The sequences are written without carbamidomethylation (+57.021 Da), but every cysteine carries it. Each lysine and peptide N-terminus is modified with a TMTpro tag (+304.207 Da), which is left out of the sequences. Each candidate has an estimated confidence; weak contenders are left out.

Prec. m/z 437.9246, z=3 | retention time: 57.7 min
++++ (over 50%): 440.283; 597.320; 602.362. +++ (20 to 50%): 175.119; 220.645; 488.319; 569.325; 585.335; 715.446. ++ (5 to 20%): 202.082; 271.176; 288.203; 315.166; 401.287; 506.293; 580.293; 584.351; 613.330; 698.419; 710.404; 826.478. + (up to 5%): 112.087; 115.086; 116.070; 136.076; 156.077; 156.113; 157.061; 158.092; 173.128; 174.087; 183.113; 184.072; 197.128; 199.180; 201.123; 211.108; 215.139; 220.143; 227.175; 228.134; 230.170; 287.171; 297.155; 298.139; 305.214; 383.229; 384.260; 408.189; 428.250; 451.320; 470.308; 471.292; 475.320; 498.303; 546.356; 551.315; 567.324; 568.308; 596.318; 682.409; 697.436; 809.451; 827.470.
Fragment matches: y1 +R 175.119 | y2 +I 288.203 | y3 +L 401.287 | y4 +S 488.319 | y5 +N 602.362 | y6 +I 715.446 | b2 +YE 597.320 | b3 +I 710.404 | y1-17 158.092 | y2-17 271.176 | y3-17 384.260 | y4-18 470.308 | y4-17 471.292 | y5-18 584.351 | y5-17 585.335 | y6-18 697.436 | y6-17 698.419 | y7-18 826.478 | y7-17 827.470 | a1 440.283 | a2 569.325 | a3 682.409 | int SL-28 173.128 | int NS-28 174.087 | int SL-18 183.113 | int NS-18 184.072 | int LI-28 199.180 | int SL 201.123 | int NS 202.082 | int LI 227.175 | int IN 228.134 | int INS-18 297.155 | int INS 315.166 | int INSL 428.250 | imm(R-17) 112.087 | imm(Y) 136.076 | whole tag 305.214
Peptide: YEINSLIR
Chance of being right: 99%
Modified residues: only the fixed ones
Formula: C53[13C]7H99N13[15N]2O17
Precursor error: +0.1 ppm
Intensity explained: 82%
Bonds covered: 6 of 7
Stretches of unproven order: Y1-E2

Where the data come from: Source species: Rattus norvegicus. Sample details: material: hippocampus; time: young adult (8 weeks old at start); tmt mix: ethanol gavage and water gavage rats; fraction: 7. Peptides were generated by digestion with trypsin. Recorded on Q Exactive HF.